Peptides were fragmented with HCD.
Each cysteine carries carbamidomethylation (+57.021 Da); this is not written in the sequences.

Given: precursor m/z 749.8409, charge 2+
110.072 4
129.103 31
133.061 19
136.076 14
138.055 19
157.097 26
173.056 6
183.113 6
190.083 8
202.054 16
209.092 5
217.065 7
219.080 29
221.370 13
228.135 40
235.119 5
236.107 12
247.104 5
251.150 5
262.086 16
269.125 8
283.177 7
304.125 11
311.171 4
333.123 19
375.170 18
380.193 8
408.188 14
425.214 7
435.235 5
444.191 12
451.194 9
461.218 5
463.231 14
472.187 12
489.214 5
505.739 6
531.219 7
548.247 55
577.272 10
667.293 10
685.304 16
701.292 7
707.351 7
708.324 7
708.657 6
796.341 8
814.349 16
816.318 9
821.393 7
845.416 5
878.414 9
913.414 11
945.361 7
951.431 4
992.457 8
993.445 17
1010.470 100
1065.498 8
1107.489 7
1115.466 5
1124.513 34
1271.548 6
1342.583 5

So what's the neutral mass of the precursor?
The expression (m/z − 1.00728) × 2 evaluates to 1497.667 Da.

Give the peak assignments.
133.061 [y1 +N] | 190.083 [y2 +G] | 247.104 [y3 +G] | 304.125 [y4 +G] | 451.194 [y5 +F] | 548.247 [y6 +P] | 685.304 [y7 +H] | 814.349 [y8 +E] | 913.414 [y9 +V] | 1010.470 [y10 +P] | 505.739 [y10++] | 1124.513 [y11 +N] | 1271.548 [y12 +M(+15.99)] | 1342.583 [y13 +A] | 157.097 [b2 +GV] | 228.135 [b3 +A] | 375.170 [b4 +M(+15.99)] | 489.214 [b5 +N] | 951.431 [b9] | 173.056 [y2-NH3] | 531.219 [y6-NH3] | 796.341 [y8-H2O] | 992.457 [y10-H2O] | 993.445 [y10-NH3] | 1107.489 [y11-NH3] | 311.171 [b4-CH4SO] | 425.214 [b5-CH4SO] | 472.187 [b5-NH3] | 129.103 [a2] | 461.218 [a5] | 219.080 [internal-AM(+15.99)] | 235.119 [internal-HP] | 262.086 [internal-M(+15.99)N] | 333.123 [internal-AM(+15.99)N] | 463.231 [internal-PVEH] | 707.351 [internal-PVEHPF] | 110.072 [Imm-H]

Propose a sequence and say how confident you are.
GVAM(+15.99)NPVEHPFGGGN - almost certain, 99%

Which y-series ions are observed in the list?
y1, y2, y3, y4, y5, y6, y7, y8, y9, y10, y11, y12 and y13.

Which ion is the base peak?
mz=1010.470; ion=y10; description=the last 10 residues (PVEHPFGGGN), charge 1+

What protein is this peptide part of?
Large ribosomal subunit protein uL2 (RPL8, P62917), residues 201 to 215.